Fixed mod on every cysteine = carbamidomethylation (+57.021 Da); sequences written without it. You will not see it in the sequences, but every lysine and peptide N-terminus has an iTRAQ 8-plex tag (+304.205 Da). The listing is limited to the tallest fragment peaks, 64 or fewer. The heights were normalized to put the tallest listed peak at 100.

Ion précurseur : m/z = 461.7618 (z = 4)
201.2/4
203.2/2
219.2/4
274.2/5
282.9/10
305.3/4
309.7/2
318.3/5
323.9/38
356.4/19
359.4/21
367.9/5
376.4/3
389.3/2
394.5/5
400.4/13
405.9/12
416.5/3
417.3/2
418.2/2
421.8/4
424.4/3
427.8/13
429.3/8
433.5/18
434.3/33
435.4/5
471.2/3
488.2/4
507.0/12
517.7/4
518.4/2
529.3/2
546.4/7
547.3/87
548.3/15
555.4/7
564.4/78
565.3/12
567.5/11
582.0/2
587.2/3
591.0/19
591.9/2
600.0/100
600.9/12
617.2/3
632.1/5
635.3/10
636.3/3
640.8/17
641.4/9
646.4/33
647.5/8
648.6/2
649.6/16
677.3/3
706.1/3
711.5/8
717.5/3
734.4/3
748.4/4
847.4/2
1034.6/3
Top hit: EIVADSDVM(ox)LK
Confidence in the match: very strong
Modifications: oxidation on M9 | Elemental formula: C66[13C]14H138N18[15N]2O26S | Monoisotopic mass: 1843.0222 Da | Share of listed intensity explained: 73% | Bond coverage: 8 of 10 | Protein: 5'-nucleotidase (Nt5c3a, A6K120) | Neutral mass: 1843.018 Da
Ions assigned: 282.9 is y2++, 323.9 is b3++, 356.4 is y3++, 359.4 is b4++, 405.9 is y4++, 434.3 is b1, 435.4 is b1 M+1, 507.0 is y6++, 517.7 is b7++, 546.4 is y2-H2O, 547.3 is b2, 548.3 is b2 M+1, 564.4 is y2, 565.3 is y2 M+1, 567.5 is b8++, 591.0 is y8-H2O++, 600.0 is y8++, 646.4 is b3, 647.5 is b3 M+1, 649.6 is y9++, 706.1 is y10++, 711.5 is y3, 717.5 is b4, 1034.6 is b7

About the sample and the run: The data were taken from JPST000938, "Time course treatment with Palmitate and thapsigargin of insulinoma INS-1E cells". Sample species: Rattus rattus. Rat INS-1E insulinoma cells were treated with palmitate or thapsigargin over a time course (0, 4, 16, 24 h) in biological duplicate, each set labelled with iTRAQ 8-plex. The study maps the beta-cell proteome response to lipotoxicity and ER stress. Proteins were proteolysed with trypsin. Acquisition details: instrument LTQ Orbitrap Velos, fragmentation CID. Low-resolution MS/MS; allow 0.5 m/z on fragment masses.